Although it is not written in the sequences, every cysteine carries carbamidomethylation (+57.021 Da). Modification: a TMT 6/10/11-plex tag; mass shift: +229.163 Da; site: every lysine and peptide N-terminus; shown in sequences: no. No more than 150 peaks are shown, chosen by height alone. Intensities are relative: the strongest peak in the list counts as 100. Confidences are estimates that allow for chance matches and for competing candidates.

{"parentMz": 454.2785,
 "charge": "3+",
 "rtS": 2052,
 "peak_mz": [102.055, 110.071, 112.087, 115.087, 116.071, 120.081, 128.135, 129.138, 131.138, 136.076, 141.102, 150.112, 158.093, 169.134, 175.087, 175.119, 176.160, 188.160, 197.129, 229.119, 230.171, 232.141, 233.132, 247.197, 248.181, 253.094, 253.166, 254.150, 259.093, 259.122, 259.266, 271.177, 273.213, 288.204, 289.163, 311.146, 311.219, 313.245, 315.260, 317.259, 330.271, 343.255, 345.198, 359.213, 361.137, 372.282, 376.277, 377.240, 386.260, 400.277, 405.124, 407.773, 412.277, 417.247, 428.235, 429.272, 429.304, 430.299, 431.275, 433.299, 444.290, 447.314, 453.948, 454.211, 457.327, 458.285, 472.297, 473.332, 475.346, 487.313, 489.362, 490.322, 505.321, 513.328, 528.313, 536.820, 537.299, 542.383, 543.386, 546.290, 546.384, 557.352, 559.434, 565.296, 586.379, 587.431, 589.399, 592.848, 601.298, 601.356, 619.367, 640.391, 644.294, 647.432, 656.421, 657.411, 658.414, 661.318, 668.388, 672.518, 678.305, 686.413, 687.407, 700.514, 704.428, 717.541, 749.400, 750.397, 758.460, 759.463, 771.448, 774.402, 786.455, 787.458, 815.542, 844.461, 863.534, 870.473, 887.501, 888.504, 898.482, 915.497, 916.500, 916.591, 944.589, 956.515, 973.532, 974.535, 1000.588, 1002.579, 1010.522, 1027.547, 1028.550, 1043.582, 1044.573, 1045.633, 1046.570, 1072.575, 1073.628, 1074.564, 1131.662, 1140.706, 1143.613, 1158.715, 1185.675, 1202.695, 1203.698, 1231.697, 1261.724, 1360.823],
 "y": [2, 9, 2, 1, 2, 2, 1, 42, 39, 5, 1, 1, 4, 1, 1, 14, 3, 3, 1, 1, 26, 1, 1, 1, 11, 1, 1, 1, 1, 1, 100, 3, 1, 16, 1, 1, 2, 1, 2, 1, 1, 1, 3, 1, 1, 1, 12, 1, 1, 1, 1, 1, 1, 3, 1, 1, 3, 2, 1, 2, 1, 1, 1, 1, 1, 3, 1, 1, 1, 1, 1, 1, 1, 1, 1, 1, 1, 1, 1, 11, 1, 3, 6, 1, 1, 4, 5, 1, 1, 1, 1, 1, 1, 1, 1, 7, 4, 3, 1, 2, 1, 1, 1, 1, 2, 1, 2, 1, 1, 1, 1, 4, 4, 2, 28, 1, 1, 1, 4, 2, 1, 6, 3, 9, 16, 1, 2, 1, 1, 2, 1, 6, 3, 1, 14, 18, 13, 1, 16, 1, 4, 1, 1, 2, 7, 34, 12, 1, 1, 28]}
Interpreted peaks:
175.12	y1 +R
288.20	y2 +L
417.25	y3 +E
546.29	y4 +E
661.32	y5 +D
774.40	y6 +L
587.43	b1 +K
700.51	b2 +L
815.54	b3 +D
944.59	b4 +E
1073.63	b5 +E
158.09	y1-17
271.18	y2-17
644.29	y5-17
528.31	b5-18(2+)
559.43	a1
672.52	a2
916.59	a4
1045.63	a5
1360.82	p
102.06	immonium E
112.09	immonium R-17
230.17	tag ion
128.14	reporter ion
129.14	reporter ion
131.14	reporter ion
First choice: KLDEELR (99%)
Elemental formula: C54[13C]8H107N13[15N]2O18; Calculated monoisotopic mass: 1359.8128 Da; Precursor error: +0.7 ppm; Share of listed intensity explained: 44%; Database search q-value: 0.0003; Source protein: Serine--tRNA ligase (serS, P37464); Organism: Bacillus subtilis

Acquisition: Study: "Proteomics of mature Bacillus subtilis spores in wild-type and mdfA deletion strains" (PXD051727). Origin (species): Bacillus subtilis PY79. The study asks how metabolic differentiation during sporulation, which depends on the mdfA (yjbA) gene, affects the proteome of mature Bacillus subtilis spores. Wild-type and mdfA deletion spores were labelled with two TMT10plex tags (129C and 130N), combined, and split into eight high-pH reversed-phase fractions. The sample: strain: PY79; material: mature spores; extract: high pH reversed-phase peptide fraction; fraction: 4. Cleaved with trypsin. Tandem mass spectra were obtained on Orbitrap Fusion.